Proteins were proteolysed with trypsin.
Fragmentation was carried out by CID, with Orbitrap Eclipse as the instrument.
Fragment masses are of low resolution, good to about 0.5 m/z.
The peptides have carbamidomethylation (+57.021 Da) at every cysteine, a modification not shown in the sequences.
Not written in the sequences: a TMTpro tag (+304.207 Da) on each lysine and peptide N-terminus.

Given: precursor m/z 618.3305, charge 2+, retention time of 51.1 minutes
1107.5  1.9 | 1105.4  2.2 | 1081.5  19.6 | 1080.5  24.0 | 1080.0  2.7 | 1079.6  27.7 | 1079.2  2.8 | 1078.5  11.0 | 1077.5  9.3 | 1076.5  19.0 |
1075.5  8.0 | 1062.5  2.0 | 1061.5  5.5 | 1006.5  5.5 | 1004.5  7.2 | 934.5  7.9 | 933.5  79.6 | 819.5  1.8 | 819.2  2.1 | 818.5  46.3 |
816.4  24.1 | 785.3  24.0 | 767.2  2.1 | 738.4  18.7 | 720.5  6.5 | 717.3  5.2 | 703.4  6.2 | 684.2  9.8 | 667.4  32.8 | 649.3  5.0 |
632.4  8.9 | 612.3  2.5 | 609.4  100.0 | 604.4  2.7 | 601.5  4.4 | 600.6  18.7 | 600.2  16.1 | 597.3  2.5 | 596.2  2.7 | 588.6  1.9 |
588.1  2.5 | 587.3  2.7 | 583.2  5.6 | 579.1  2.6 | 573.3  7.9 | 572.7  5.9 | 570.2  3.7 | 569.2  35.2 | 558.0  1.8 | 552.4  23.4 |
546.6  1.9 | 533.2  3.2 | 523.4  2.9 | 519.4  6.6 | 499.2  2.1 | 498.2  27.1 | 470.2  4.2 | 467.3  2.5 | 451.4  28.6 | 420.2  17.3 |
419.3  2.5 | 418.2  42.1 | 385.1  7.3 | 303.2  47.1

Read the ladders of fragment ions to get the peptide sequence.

At charge 2+, a precursor m/z of 618.3305 gives a neutral mass of 1234.646 Da.

Beginning at water plus a proton (19.018), read the y ions from the C-terminus:
y ion 303.2: +284.2 = a gap consistent with F + H, or H + M(+15.99), or Q + R
y ion 418.2: +115.0 = D
y ion 533.2: +115.0 = D
y ion 717.3: +184.1 = a gap consistent with A + L/I, or P + S
y ion 816.4: +99.1 = V
Going from the last y ion to the whole peptide (MH+): 419.3 = D with the terminal +304.21

b series from the N-terminal end, starting value H+ (1.007):
b1 420.2: +419.2 = D with the terminal +304.21
b2 519.4: +99.2 = V
b3 632.4: +113.0 = L/I
b4 703.4: +71.0 = A
b5 818.5: +115.1 = D
b6 933.5: +115.0 = D
b7 1004.5: +71.0 = A
b8 1061.5: +57.0 = G
Delta (MH+ - H2O - last b): 156.1 = R

The match is DVLADDAGR (calculated mass 1234.648 Da). The masses do not tell L from I, so that choice is not read from the ladders.

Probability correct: 99%
Peak identities: parent-H2O²⁺ (609.4), b6 (933.5), y3 (303.2), b5 (818.5), y4 (418.2), y8 (816.4), b1 (420.2), b3 (632.4), b6+i (934.5), b7 (1004.5), b2 (519.4), b4 (703.4), b8 (1061.5), y7 (717.3), y5 (533.2), y6-NH3 (587.3), y4+i (419.3), b8+i (1062.5)